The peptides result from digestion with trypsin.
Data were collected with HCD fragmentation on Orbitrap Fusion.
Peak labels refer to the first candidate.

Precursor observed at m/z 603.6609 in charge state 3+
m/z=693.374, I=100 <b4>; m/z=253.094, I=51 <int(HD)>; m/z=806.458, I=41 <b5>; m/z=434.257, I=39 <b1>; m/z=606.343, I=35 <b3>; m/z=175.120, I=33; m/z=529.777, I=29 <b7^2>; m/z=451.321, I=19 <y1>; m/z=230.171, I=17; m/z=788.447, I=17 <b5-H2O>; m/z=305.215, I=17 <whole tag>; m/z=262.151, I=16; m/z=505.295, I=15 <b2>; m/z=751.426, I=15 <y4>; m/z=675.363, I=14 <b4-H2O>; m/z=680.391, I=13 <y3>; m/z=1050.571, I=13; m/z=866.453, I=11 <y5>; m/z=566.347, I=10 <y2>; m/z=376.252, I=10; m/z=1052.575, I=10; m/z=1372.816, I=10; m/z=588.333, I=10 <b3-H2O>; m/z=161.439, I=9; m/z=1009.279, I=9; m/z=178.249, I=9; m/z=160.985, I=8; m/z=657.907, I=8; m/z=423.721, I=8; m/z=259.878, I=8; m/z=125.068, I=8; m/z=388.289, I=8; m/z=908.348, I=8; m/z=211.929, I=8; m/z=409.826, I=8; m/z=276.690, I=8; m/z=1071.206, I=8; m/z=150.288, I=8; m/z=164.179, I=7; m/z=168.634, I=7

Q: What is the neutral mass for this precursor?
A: Computed: 1807.961 Da. Method: (m/z − 1.00728) × 3.

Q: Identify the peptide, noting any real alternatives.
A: [TMTpro]-EATSLHDANDK[TMTpro] 99%